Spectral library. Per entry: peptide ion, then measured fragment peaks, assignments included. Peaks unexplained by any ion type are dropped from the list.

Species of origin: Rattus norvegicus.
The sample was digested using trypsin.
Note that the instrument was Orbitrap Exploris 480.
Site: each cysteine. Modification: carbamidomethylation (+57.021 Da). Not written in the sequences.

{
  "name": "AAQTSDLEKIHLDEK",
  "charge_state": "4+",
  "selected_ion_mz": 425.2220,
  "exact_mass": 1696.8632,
  "peakList": {"129.102": [9999, "y1-18"],"143.081": [3362, "b2"],"147.113": [4434, "y1"],"258.145": [3441, "y2-18"],"276.155": [3143, "y2"],"391.183": [1059, "y3"],"504.266": [1540, "y4"],"620.332": [907, "y10^2"],"641.325": [2040, "y5"],"754.411": [1284, "y6"],"882.504": [1684, "y7"],"1011.545": [759, "y8"],"1124.629": [1299, "y9"],"1326.691": [762, "y11"],"1427.739": [924, "y12"],"1537.787": [958, "y13-18"]}
}
Match probability: 99%